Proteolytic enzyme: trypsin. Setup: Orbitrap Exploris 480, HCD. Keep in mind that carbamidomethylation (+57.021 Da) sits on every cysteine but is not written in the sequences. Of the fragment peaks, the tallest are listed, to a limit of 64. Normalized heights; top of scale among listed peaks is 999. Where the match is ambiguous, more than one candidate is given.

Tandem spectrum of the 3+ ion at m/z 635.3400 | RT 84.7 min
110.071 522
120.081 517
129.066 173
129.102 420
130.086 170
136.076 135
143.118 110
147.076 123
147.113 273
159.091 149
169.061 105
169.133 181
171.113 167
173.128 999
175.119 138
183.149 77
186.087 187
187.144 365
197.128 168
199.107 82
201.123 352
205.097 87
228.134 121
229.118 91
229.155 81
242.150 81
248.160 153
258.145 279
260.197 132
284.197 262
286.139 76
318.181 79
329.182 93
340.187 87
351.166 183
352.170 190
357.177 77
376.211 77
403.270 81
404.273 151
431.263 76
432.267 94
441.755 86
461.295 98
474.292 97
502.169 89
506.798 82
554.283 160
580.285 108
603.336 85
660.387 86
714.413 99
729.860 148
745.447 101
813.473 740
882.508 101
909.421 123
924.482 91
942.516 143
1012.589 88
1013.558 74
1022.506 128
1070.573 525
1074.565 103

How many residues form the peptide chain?
17 residues in total.

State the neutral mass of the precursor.
Evaluating 3 × (m/z − 1.00728) gives 1902.998 Da.

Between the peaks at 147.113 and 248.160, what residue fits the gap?
The residue mass of threonine (T) is 101.048, which matches the gap of 101.047.

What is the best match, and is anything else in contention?
GQFDHPNIIHLEGVVTK
Estimated probability: 99%

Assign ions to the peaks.
y1 at 147.113, y2 at 248.160, y7 at 745.447, y8 at 882.508, y8++ at 441.755, y12++ at 660.387, b2 at 186.087, b8 at 909.421, b9 at 1022.506, b10++ at 580.285, b13++ at 729.860, y1-H2O at 129.102, y1-NH3 at 130.086, b2-NH3 at 169.061, internal EGV at 286.139, H immonium at 110.071, F immonium at 120.081

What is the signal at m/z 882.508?
The signal at m/z 882.508 corresponds to y8, namely the last 8 residues (HLEGVVTK), charge 1+.

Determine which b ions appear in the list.
b2, b8, b9, b10 and b13.

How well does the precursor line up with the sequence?
The computed m/z is 635.3390; the error is therefore +1.6 ppm.

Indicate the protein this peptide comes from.
receptor protein-tyrosine kinase (EPHA5, F1N781), residues 723 to 739; number of other genes with the same peptide: 2.